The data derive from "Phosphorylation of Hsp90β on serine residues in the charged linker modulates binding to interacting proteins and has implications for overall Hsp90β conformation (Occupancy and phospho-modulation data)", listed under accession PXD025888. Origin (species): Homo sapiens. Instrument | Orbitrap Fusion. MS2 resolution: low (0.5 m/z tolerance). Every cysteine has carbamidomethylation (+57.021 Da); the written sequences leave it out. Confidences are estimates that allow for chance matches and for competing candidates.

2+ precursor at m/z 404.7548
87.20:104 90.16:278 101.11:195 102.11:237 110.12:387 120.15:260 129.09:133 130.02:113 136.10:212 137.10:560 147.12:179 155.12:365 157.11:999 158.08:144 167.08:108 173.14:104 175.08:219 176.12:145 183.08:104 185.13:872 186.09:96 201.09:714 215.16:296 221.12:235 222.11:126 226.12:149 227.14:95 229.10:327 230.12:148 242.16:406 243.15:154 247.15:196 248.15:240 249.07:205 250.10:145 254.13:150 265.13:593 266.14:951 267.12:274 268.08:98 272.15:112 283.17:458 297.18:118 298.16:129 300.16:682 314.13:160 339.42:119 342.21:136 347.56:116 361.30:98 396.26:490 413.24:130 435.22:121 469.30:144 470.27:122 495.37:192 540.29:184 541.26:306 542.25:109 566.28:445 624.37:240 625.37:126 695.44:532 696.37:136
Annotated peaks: 155.12 (y1) | 283.17 (y2) | 495.37 (y4) | 248.15 (y4 2+) | 624.37 (y5) | 695.44 (y6) | 185.13 (b2) | 314.13 (b3) | 413.24 (b4) | 137.10 (y1-H2O) | 265.13 (y2-H2O) | 167.08 (b2-H2O) | 157.11 (a2) | 625.37 (y5 13C) | 696.37 (y6 13C)
Candidate peptides: {"LAEVIQK[Label:13C(6)15N(2)]": "99%"}
Modified residues: a heavy SILAC label on K7; Theoretical neutral mass: 807.4946 Da; Precursor error: +0.6 ppm; Intensity explained: 34%